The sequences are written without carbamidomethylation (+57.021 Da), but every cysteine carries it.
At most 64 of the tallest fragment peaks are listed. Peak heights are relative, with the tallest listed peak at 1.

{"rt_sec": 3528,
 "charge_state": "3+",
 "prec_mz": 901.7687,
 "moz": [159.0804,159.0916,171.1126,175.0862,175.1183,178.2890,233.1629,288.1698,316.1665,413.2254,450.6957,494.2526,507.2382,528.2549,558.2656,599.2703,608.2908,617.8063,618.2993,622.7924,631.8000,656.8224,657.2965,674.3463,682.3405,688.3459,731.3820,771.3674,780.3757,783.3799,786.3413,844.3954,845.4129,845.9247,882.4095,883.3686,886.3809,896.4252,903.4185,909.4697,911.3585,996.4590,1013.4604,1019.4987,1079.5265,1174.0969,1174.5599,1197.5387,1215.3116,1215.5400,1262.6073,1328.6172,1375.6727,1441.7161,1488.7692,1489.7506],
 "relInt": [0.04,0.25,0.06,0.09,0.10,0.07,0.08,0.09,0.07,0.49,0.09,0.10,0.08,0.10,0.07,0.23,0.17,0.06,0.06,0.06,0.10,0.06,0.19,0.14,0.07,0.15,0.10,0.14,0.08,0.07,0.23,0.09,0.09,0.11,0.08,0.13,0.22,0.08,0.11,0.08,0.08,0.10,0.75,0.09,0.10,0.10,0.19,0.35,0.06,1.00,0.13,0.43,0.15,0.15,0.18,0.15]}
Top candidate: GIWHNYDKTFLIW[Oxidation]INEEDHTR
P(correct): 0.90
Close rivals: -
Mods: oxidation on W13 | Molecular formula: C124H175N33O36 | Calculated mass: 2702.2877 Da | Precursor mass error: -1.3 ppm | Bond coverage: 17 of 20 | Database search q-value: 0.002 | Protein: Creatine kinase S-type, mitochondrial (Ckmt2, Q6P8J7) | Protein's organism: Mus musculus | Precursor neutral mass: 2702.284 Da | Order taken from the database: G1-I2, W3-H4, H19-T20
Ion assignments:
- 1215.5400: y9
- 1013.4604: y8
- 413.2254: y3
- 1328.6172: y10
- 1197.5387: y9-18
- 159.0916: immonium W
- 786.3413: y6
- 599.2703: y9-18(2+)
- 886.3809: b7
- 657.2965: y5
- 1488.7692: b12
- 608.2908: b5
- 1441.7161: y11
- 1375.6727: b11
- 688.3459: b11(2+)
- 771.3674: b6
- 883.3686: y7-17
- 1262.6073: b10
- 845.9247: b13(2+)
- 1079.5265: b17-18(2+)
- 528.2549: y4
- 175.1183: y1
- 996.4590: b8-18
- 494.2526: b4
- 631.8000: b10(2+)
- 845.4129: y13(2+)
- 450.6957: y7(2+)
- 288.1698: IW[Oxidation]-28 internal
- 909.4697: y14(2+)
- 507.2382: y8(2+)
- 316.1665: IW[Oxidation] internal
- 558.2656: b9(2+)
- 171.1126: b2
- 622.7924: b10-18(2+)

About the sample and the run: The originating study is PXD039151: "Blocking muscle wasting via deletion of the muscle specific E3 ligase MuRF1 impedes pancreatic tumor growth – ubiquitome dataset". The sample was sourced from Mus musculus. Experimental condition: material: tibialis anterior muscle (pooled); extract: diGly (K-ε-GG) ubiquitin remnant peptide enrichment. For digestion, trypsin was used. Spectra were recorded on Orbitrap Fusion Lumos using HCD fragmentation.